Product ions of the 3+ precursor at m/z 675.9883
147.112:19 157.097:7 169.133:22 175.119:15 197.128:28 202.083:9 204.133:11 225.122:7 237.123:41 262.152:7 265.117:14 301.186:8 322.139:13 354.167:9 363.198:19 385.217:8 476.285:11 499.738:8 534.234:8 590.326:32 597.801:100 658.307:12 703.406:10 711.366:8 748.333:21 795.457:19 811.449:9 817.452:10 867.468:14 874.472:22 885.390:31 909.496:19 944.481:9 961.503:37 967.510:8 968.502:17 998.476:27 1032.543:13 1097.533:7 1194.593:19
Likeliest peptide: TYGVDGSADQASGNINITSR
Reliability: 99%
Theoretical neutral mass: 2024.9399 Da
Cleavages seen: 12 of 19
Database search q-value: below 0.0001
Peak identities:
147.112 19 n/a
157.097 7 n/a
169.133 22 n/a
175.119 15 y1
197.128 28 n/a
202.083 9 n/a
204.133 11 n/a
225.122 7 n/a
237.123 41 a2
262.152 7 y2
265.117 14 b2
301.186 8 n/a
322.139 13 b3
354.167 9 n/a
363.198 19 y3
385.217 8 n/a
476.285 11 y4
499.738 8 n/a
534.234 8 n/a
590.326 32 y5
597.801 100 n/a
658.307 12 n/a
703.406 10 y6
711.366 8 n/a
748.333 21 n/a
795.457 19 n/a
811.449 9 n/a
817.452 10 y7
867.468 14 n/a
874.472 22 y8
885.390 31 n/a
909.496 19 n/a
944.481 9 y9-17
961.503 37 y9
967.510 8 n/a
968.502 17 n/a
998.476 27 n/a
1032.543 13 y10
1097.533 7 n/a
1194.593 19 n/a

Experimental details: organism=Maribacter sp. MAR_2009_72. The sample: strain: MAR_2009_72 (DSM 29384); material: cells; medium: HaHa_100V with 0.3 g/L casamino acids; treatment: galactose; dose: 2 g/L; time: harvest at OD600 0.25. The digestion used trypsin. Note that the data were acquired on Q Exactive HF with HCD fragmentation.